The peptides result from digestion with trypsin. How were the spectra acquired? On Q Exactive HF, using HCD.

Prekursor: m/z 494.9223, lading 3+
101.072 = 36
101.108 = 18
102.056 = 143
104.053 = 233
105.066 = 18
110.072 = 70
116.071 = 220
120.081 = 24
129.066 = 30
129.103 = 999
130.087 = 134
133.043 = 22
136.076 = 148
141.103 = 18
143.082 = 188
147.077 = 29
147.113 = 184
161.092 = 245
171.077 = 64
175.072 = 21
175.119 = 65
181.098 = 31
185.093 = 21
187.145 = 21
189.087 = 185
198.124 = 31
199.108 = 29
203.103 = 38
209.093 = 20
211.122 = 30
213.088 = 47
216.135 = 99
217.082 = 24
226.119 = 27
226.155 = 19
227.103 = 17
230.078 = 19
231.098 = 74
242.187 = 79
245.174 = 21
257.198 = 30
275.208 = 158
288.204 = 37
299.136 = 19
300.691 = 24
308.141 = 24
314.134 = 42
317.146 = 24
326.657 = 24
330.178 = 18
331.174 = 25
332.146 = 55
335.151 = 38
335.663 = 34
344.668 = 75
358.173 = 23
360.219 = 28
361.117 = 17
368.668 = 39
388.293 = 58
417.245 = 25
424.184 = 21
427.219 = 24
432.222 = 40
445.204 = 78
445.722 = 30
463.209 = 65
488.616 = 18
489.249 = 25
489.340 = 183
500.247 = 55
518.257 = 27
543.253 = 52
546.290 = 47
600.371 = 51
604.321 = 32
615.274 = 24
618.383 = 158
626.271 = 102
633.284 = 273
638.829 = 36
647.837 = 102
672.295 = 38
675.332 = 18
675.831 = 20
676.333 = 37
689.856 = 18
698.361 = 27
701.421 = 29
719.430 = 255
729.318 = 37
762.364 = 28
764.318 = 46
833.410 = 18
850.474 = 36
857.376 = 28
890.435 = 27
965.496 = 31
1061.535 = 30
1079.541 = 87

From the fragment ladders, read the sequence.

The neutral mass calculated from the precursor m/z 494.9223 and charge 3+ is 1481.745 Da.

y ladder as read from the C-terminus, with water plus a proton (19.018) as the base:
y1 147.113: +128.095 = K
y2 275.208: +128.095 = K
y3 388.293: +113.085 = L/I
y4 489.340: +101.047 = T
y5 618.383: +129.043 = E
y6 719.430: +101.047 = T
y7 850.474: +131.044 = M
y8 965.496: +115.022 = D
y9 1079.541: +114.045 = N
The whole peptide (MH+) lies 403.21 above the last y ion, matching unidentified residues

Take a proton (1.007) as the start and read the b series from the N-terminus:
b2 189.087: +188.080 = maybe G + M, or S + T; order not shown
b ion 518.257: +329.170 = unidentified residues
b ion 633.284: +115.027 = D
b ion 764.318: +131.034 = M

Between the cleavages of b 189.087 and y 1079.541, by the precursor mass: 215.13 = maybe K + S; order not shown

Combined: [188.080 Da][215.13 Da]NDMTETLKK. These steps give only the mass of each gap. Mass does not tell L from I, so L stands for either.

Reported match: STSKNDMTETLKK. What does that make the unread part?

ST accounts for the 188.080 gap (calc. 188.080).
SK accounts for the 215.13 gap (calc. 215.127).
Calculated mass 1481.740 Da; observed 1481.745 Da.

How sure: 99%
Assigned peaks: 129.103 -> y_1-H2O; 633.284 -> b_6; 719.430 -> y_6; 161.092 -> a_2; 104.053 -> immonium M; 189.087 -> b_2; 147.113 -> y_1; 489.340 -> y_4; 275.208 -> y_2; 618.383 -> y_5; 102.056 -> immonium E; 130.087 -> y_1-NH3; 647.837 -> y_11^2+; 216.135 -> int. SK; 1079.541 -> y_9; 242.187 -> int. LK; 445.204 -> int. SKND; 231.098 -> int. TE; 171.077 -> b_2-H2O; 388.293 -> y_3; 500.247 -> b_5-H2O; 332.146 -> int. TET; 600.371 -> y_5-H2O; 213.088 -> int. TE-H2O; 764.318 -> b_7; 314.134 -> int. TET-H2O; 203.103 -> int. TE-CO; 638.829 -> y_11-H2O^2+; 850.474 -> y_7; 604.321 -> y_10^2+; 965.496 -> y_8; 198.124 -> int. SK-H2O; 1061.535 -> y_9-H2O; 257.198 -> y_2-H2O; 701.421 -> y_6-H2O; 360.219 -> y_6^2+; 698.361 -> y_12^2+; 518.257 -> b_5; 489.249 -> prec-NH3^3+; 615.274 -> b_6-H2O; 317.146 -> b_6^2+; 300.691 -> y_5-H2O^2+; 308.141 -> b_6-H2O^2+; 358.173 -> int. KND; 424.184 -> b_8-H2O^2+; 245.174 -> y_4^2+; 230.078 -> int. ND; 330.178 -> int. SKN; 101.108 -> immonium K; 361.117 -> int. NDM